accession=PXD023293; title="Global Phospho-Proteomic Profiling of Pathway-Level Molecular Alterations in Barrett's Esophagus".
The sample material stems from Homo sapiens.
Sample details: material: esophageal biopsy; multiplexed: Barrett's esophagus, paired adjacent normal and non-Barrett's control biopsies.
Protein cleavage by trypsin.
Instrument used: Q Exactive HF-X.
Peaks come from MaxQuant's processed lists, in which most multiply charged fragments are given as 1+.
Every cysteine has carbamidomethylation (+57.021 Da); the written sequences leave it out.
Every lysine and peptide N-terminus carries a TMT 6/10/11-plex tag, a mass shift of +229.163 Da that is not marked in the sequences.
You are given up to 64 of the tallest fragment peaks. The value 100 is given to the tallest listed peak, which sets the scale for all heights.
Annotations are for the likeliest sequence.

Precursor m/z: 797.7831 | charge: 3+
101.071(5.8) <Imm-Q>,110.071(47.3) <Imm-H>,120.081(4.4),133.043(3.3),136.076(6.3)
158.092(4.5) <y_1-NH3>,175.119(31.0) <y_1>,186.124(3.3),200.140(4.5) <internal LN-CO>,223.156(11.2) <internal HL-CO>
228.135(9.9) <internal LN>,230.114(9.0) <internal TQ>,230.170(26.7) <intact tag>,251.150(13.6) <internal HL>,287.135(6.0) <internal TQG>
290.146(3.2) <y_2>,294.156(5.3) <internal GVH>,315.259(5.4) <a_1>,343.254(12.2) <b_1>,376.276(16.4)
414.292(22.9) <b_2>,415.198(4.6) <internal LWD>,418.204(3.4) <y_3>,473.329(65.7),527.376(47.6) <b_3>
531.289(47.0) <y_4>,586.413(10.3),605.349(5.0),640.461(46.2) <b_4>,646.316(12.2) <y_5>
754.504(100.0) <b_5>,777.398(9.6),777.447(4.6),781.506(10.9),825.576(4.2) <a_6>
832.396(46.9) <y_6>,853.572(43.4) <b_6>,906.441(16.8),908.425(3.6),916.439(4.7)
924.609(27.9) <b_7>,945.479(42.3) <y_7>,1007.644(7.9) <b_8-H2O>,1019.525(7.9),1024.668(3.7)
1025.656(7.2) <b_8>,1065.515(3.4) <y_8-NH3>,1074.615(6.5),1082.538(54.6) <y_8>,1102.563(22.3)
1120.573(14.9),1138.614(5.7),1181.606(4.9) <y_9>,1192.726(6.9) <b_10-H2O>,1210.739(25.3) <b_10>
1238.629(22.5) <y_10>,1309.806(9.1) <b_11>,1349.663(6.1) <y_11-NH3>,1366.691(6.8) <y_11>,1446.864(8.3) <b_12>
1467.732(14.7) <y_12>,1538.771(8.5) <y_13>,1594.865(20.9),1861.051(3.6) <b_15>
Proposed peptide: LALLNVATQGVHLWDLQDR - almost certain
Modified residues: only the fixed ones; Chemical formula: C105[13C]4H176N29[15N]O30; Theoretical neutral mass: 2390.3273 Da; Precursor mass error: +0.1 ppm; Share of listed intensity explained: 77%